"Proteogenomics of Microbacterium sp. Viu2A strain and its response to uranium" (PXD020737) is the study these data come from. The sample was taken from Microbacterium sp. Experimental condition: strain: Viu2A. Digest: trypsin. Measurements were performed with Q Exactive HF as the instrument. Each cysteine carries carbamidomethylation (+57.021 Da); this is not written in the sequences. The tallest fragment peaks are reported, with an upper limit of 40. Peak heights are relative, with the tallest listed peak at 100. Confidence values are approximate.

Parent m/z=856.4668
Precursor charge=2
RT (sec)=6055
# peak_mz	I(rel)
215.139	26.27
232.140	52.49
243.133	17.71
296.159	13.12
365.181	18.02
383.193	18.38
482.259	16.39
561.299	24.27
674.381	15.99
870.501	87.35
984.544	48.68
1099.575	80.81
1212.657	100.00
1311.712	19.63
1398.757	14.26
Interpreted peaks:
232.140,y2
561.299,y5
674.381,y6
870.501,y8
984.544,y9
1099.575,y10
1212.657,y11
1311.712,y12
1398.757,y13
243.133,b2
296.159,b3-H2O
383.193,b4-H2O
482.259,b5-H2O
215.139,a2
Top hit: ELASVIDNPVITLDGR, confident
Elemental formula: C74H126N20O26 | Calculated monoisotopic mass: 1710.9152 Da | Mass error: +2.2 ppm | Share of listed intensity explained: 97% | Bond coverage: 10 of 15 | Order taken from the database: E1-L2, P9-V10, T12-D14, G15-R16